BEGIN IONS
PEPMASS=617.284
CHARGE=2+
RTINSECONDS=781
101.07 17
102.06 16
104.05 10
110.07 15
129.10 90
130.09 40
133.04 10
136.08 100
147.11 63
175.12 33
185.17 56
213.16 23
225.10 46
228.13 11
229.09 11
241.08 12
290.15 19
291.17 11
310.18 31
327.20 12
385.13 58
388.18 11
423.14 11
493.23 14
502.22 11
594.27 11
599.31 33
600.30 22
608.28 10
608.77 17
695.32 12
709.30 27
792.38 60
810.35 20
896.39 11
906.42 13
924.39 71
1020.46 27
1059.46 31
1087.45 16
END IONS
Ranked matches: {"MREYETNYK": "99%"}
Formula: C53H80N14O18S; Calculated monoisotopic mass: 1232.5496 Da; Matched intensity: 50%; Backbone bonds with an ion: 4 of 8; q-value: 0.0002; Observed mass: 1232.553 Da; Residues whose order the peaks leave open: M1-E5
Peak assignments: 102.06: imm(E); 104.05: imm(M); 129.10: y1-18; 130.09: y1-17; 136.08: imm(Y); 147.11: y1; 310.18: y2; 608.28: precursor-18^2; 608.77: precursor-17^2; 709.30: b5; 810.35: b6; 896.39: a7; 924.39: b7; 1059.46: a8; 1087.45: b8

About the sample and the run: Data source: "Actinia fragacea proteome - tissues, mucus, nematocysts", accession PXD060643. Species: Actinia fragacea. Experimental condition: extract: SDT buffer protein extract, trypsin digest. Proteins were subjected to digestion with trypsin. These are HCD spectra acquired on Q Exactive HF.